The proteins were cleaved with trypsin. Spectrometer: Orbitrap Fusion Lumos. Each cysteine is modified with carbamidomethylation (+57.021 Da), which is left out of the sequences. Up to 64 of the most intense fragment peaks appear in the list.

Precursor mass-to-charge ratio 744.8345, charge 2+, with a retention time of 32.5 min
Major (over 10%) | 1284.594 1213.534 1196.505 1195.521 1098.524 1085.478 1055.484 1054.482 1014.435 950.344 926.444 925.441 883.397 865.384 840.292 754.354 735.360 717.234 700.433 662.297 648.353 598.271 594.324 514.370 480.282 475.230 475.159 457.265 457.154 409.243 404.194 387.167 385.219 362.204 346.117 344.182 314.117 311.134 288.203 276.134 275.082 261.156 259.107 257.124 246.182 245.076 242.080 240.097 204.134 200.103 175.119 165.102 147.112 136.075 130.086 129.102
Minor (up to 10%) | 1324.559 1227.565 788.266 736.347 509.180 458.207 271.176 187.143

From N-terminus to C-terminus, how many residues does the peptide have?
It contains 13 residues.

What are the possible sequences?
FQQAMECGGAYVK - very high, 99%

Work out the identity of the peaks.
129.102 (y1-H2O); 130.086 (y1-NH3); 136.075 (imm. Y); 147.112 (y1); 200.103 (internal QA); 246.182 (y2); 257.124 (internal QQ); 259.107 (b2-NH3); 275.082 (internal CGG); 276.134 (b2); 346.117 (internal CGGA); 387.167 (b3-NH3); 404.194 (b3); 409.243 (y3); 458.207 (b4-NH3); 475.230 (b4); 480.282 (y4); 594.324 (y6); 598.271 (y11-H2O 2+); 662.297 (y12-H2O 2+); 754.354 (y7); 865.384 (y8-H2O); 883.397 (y8); 1014.435 (y9); 1085.478 (y10); 1195.521 (y11-H2O); 1196.505 (y11-NH3); 1213.534 (y11); 1324.559 (b12-H2O)

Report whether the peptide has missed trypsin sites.
No.

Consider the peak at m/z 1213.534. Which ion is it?
The ion at m/z 1213.534 is y11, corresponding to the last 11 residues (QAMECGGAYVK), charge 1+.